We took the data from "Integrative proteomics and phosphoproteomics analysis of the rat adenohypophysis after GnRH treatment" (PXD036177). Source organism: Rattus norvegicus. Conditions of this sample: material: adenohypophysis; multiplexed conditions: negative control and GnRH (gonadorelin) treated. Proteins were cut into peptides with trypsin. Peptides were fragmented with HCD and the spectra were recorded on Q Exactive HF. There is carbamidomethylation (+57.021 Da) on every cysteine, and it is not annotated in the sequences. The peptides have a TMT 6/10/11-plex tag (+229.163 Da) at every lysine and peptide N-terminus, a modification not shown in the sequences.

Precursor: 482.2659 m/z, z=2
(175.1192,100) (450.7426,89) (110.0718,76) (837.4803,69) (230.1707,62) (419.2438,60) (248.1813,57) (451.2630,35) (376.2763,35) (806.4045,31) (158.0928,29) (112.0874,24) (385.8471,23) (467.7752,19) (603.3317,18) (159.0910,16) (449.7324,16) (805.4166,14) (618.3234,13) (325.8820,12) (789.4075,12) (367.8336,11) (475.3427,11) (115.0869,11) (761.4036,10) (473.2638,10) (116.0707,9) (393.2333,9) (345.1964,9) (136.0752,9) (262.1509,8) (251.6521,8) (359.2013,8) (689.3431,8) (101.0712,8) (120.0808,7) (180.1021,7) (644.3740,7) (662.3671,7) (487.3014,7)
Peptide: TGASGWR
Certainty: more likely than not
Annotated peaks: 175.1192 is y1, 603.3317 is b5, 789.4075 is b6, 158.0928 is y1-NH3, 473.2638 is precursor-H2O++, 112.0874 is imm(R-NH3), 159.0910 is imm(W), 230.1707 is tag ion